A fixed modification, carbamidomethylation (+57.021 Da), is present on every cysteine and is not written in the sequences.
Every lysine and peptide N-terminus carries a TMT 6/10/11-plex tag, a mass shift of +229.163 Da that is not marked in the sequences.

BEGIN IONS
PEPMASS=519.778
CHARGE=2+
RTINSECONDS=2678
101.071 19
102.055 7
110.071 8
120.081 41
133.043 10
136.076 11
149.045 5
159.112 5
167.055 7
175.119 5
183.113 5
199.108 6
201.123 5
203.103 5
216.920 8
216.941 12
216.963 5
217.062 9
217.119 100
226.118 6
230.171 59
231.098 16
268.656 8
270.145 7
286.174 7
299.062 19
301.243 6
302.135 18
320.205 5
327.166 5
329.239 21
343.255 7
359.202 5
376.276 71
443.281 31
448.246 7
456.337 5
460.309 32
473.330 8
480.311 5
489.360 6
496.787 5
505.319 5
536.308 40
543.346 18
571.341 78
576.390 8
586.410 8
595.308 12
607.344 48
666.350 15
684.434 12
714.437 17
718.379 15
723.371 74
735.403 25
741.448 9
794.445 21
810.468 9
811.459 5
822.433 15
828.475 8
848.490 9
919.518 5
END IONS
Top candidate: SMFAGVPT
Certainty: 0.98
Modified residues: only the fixed ones
Explained intensity: 33%
Source protein: Surfeit locus protein 1 (Surf4, A0A8L2UMZ7)
Residues: 143-150
Protein's organism: Rattus norvegicus
Residues whose order the peaks leave open: S1-M2, P7-T8
Ion assignments: 217.119 -> y2; 448.246 -> b2; 595.308 -> b3; 666.350 -> b4; 723.371 -> b5; 822.433 -> b6; 102.055 -> y1-H2O; 199.108 -> y2-H2O; 794.445 -> a6; 120.081 -> immonium F; 230.171 -> tag ion

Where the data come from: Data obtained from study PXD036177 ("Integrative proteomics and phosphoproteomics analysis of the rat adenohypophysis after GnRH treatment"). organism=Rattus norvegicus. Sample conditions: material: adenohypophysis; multiplexed conditions: negative control and GnRH (gonadorelin) treated. Protease: trypsin. The mass spectrometer used was Q Exactive HF, with HCD as the fragmentation method.